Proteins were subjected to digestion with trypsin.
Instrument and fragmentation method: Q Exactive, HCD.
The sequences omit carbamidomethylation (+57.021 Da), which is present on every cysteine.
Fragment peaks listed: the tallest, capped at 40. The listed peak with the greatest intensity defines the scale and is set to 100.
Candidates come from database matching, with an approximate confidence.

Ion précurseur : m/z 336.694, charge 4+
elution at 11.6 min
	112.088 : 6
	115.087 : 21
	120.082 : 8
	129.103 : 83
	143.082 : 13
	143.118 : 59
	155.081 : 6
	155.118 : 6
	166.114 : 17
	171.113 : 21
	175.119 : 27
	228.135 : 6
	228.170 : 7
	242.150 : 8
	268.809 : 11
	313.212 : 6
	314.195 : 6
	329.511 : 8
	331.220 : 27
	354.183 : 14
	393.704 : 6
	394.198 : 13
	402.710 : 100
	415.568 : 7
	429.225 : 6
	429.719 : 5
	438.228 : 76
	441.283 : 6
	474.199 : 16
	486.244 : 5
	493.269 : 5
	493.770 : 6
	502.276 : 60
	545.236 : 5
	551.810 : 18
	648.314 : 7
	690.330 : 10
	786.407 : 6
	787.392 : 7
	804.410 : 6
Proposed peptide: VAAVKAPGFGDRR - 99%
Mods: none
Elemental formula: C59H98N20O16
Calculated monoisotopic mass: 1342.7470 Da
Explained intensity: 83%
Bond coverage: 9 of 12
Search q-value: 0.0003
Precursor neutral mass: 1342.747 Da
Order not fixed by the main ion series: G8-D11
Marked peaks:
175.119  y1
331.220  y2
166.114  y2(2+)
354.183  y6(2+)
804.410  y7
402.710  y7(2+)
268.809  y7(3+)
438.228  y8(2+)
502.276  y9(2+)
551.810  y10(2+)
415.568  y12(3+)
171.113  b2
242.150  b3
313.212  y2-H2O
314.195  y2-NH3
429.225  y3-NH3
486.244  y4-NH3
690.330  y6-NH3
786.407  y7-H2O
787.392  y7-NH3
393.704  y7-H2O(2+)
394.198  y7-NH3(2+)
429.719  y8-NH3(2+)
493.269  y9-H2O(2+)
143.118  a2
115.087  int(AA-CO)
143.082  int(AA)
155.081  int(PG)
228.170  int(VK)
474.199  int(PGFGD)
112.088  imm(R-NH3)
120.082  imm(F)
493.770  y9-H2O(2+) iso1